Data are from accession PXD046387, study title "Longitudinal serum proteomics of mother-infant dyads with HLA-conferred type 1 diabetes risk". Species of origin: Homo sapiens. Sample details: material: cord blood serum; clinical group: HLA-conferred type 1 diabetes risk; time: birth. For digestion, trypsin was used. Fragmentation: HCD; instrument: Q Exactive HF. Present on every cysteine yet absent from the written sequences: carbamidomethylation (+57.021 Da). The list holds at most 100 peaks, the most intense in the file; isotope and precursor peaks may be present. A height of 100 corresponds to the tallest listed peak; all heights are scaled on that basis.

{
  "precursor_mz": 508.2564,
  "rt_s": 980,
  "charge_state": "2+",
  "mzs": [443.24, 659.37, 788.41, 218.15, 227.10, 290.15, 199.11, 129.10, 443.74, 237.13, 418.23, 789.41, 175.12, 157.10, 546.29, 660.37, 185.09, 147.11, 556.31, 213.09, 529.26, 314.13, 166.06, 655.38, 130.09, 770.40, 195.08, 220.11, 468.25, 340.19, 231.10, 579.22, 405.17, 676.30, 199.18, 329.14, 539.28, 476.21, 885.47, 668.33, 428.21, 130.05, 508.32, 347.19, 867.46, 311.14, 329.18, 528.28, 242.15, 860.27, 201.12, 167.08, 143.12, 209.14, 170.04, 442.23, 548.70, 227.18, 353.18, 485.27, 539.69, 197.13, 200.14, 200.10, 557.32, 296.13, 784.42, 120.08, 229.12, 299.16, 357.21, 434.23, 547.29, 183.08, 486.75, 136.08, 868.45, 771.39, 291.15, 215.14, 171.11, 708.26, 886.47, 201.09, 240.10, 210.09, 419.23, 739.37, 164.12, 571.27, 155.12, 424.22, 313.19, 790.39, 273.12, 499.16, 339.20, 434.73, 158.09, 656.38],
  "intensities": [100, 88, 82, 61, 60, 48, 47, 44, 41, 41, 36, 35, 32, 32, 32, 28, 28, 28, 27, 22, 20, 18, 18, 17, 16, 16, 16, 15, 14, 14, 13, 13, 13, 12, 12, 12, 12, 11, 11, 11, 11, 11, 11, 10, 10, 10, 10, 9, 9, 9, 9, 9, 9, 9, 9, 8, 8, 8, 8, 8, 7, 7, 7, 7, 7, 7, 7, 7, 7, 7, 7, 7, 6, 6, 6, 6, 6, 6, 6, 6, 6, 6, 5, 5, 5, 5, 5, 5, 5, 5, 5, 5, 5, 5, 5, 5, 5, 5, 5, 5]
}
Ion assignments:
  147.11 y1
  218.15 y2
  347.19 y3
  418.23 y4
  546.29 y5
  659.37 y6
  788.41 y7
  885.47 y8
  443.24 y8^2+
  129.10 y1-H2O
  130.09 y1-NH3
  200.14 y2-H2O
  201.12 y2-NH3
  329.18 y3-H2O
  528.28 y5-H2O
  529.26 y5-NH3
  770.40 y7-H2O
  771.39 y7-NH3
  867.46 y8-H2O
  868.45 y8-NH3
  434.23 y8-H2O^2+
  210.09 b2-H2O
  200.10 a2
  329.14 a3
  313.19 int LQA
  340.19 int PEL
  442.23 int ELQA
  468.25 int PELQ
  539.28 int PELQA
  668.33 int PELQAE
  419.23 y4 13C
  434.73 y8-H2O^2+ 13C
  443.74 y8^2+ 13C
  547.29 y5 13C
  660.37 y6 13C
Best match: (+43.01)-SPELQAEAK (good)
Mass error: +0.1 ppm; Share of listed intensity explained: 49%; Protein's organism: Homo sapiens; Precursor neutral mass: 1014.498 Da